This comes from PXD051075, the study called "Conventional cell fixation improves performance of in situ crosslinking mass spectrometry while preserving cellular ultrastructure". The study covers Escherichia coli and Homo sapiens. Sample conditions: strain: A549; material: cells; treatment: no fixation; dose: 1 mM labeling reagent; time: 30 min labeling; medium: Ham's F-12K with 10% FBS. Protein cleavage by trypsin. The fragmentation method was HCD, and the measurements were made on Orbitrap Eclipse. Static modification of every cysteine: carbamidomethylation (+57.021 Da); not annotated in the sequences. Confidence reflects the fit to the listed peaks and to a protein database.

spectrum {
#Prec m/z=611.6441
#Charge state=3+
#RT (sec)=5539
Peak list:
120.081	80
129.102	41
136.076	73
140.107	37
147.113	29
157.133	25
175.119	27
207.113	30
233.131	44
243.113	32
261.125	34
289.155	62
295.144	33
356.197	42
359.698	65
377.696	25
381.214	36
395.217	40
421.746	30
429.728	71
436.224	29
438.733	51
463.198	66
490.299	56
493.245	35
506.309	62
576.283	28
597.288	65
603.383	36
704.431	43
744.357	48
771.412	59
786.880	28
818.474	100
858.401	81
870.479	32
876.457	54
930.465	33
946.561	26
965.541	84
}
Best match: (+56.03)-KK(+56.03)HPDASVNFSEFSK
Assignment confidence: tentative, 60%
Competing matches: K(+56.03)K(+56.03)HPDASVNFSEFSK, doubtful, 30%; anything else, doubtful, 10%
Same sequence; the site is what is uncertain.
From protein: High mobility group protein B1 (HMGB1, P09429)
Residues: 29-43
Protein's organism: Homo sapiens
Peak identities for the leading candidate: 858.40 y7, 120.08 F immonium, 429.73 b7-18(2+), 359.70 b5(2+), 597.29 y5, 506.31 b3, 771.41 b6-18, 876.46 b7, 438.73 b7(2+), 744.36 y6, 129.10 y1-18, 395.22 b6(2+), 381.21 y3, 147.11 y1, 157.13 a1